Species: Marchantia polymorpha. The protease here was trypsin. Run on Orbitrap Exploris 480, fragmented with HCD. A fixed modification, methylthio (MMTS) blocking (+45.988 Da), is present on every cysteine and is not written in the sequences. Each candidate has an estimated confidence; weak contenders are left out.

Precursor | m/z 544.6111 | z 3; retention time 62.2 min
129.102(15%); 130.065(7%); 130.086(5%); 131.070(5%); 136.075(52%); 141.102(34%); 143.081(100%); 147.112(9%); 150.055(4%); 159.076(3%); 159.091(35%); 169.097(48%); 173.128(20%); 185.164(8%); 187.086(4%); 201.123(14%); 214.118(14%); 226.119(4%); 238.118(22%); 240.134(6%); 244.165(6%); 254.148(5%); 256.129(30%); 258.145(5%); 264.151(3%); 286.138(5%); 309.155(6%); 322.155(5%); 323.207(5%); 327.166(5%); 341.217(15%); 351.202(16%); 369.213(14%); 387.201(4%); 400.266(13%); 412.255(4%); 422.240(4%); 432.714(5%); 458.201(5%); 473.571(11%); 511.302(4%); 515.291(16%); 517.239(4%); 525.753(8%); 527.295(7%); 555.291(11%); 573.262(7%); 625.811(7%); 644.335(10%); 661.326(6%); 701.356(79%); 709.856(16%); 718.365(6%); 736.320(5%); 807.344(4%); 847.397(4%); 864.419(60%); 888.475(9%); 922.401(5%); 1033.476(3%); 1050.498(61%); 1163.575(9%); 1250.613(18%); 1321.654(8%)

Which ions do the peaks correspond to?
129.102 [y1-18] | 130.086 [y1-17] | 136.075 [immonium Y] | 141.102 [int. AP-28] | 143.081 [b2] | 147.112 [y1] | 159.076 [int. AS] | 159.091 [immonium W] | 169.097 [int. AP] | 173.128 [int. SI-28] | 201.123 [int. SI] | 214.118 [b3] | 238.118 [int. PAS-18] | 240.134 [int. AAP] | 244.165 [y2] | 256.129 [int. PAS] | 327.166 [int. APAS] | 369.213 [int. PASI] | 387.201 [int. SIW] | 400.266 [y3] | 432.714 [y7^2] | 458.201 [int. GEDR] | 473.571 [y12^3] | 515.291 [y4] | 517.239 [y8-17^2] | 525.753 [y8^2] | 555.291 [int. PASIW] | 625.811 [y10^2] | 644.335 [y5] | 661.326 [y11^2] | 701.356 [y6] | 709.856 [y12^2] | 847.397 [y7-17] | 864.419 [y7] | 1033.476 [y8-17] | 1050.498 [y8] | 1163.575 [y9] | 1250.613 [y10] | 1321.654 [y11]

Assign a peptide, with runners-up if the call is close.
  AAAPASIWYGEDRPK (confidence 99%)